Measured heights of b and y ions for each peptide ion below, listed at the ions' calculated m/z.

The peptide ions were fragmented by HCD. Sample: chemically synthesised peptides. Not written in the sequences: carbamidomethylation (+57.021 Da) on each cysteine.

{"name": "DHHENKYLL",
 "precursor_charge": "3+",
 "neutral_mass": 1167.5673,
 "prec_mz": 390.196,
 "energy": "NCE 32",
 "peak_list": {"132.102": [81, "y1"], "195.580": [12, "b3^2+"], "245.186": [8, "y2"], "253.093": [100, "b2"], "260.101": [4, "b4^2+"], "317.122": [5, "b5^2+"], "381.170": [18, "b6^2+"], "390.152": [50, "b3"], "390.219": [2, "y6^2+"], "462.702": [17, "b7^2+"], "519.195": [18, "b4"], "536.344": [2, "y4"], "633.238": [16, "b5"], "761.333": [10, "b6"], "924.396": [1, "b7"]}}

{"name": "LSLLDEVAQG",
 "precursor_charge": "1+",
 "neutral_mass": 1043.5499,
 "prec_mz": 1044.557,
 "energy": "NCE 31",
 "peak_list": {"201.123": [83, "b2"], "204.098": [31, "y2"], "275.135": [46, "y3"], "314.207": [81, "b3"], "427.292": [27, "b4"], "542.318": [92, "b5"], "671.361": [100, "b6"], "770.429": [65, "b7"], "841.467": [33, "b8"]}}

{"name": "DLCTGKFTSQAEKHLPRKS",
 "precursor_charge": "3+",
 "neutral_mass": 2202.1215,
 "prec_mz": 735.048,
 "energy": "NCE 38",
 "peak_list": {"106.050": [7, "y1"], "229.118": [33, "b2"], "234.145": [11, "y2"], "369.224": [23, "y6^2+"], "389.149": [16, "b3"], "390.246": [5, "y3"], "433.272": [7, "y7^2+"], "487.299": [100, "y4"], "533.312": [7, "y9^2+"], "600.383": [55, "y5"], "640.857": [12, "y11^2+"], "691.381": [17, "y12^2+"], "737.442": [74, "y6"], "764.915": [22, "y13^2+"], "822.381": [8, "b7"], "828.963": [8, "y14^2+"], "857.473": [22, "y15^2+"], "865.537": [26, "y7"], "907.997": [19, "y16^2+"], "988.013": [20, "y17^2+"], "994.579": [16, "y8"], "1065.616": [15, "y9"], "1280.707": [12, "y11"], "1381.755": [8, "y12"]}}

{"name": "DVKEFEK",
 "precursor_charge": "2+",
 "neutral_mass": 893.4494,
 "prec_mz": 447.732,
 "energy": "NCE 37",
 "peak_list": {"147.113": [97, "y1"], "215.103": [12, "b2"], "276.155": [40, "y2"], "340.684": [22, "y5^2+"], "343.198": [7, "b3"], "390.219": [18, "y6^2+"], "423.224": [75, "y3"], "472.240": [28, "b4"], "552.266": [96, "y4"], "619.309": [9, "b5"], "680.361": [100, "y5"], "779.430": [14, "y6"]}}

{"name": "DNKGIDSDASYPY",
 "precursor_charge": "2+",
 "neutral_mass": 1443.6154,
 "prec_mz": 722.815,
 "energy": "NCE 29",
 "peak_list": {"182.081": [1, "y1"], "279.134": [100, "y2"], "415.194": [1, "b4"], "442.197": [4, "y3"], "528.278": [3, "b5"], "643.305": [2, "b6"], "845.364": [2, "b8"], "916.401": [1, "b9"], "1003.433": [3, "b10"], "1166.496": [8, "b11"]}}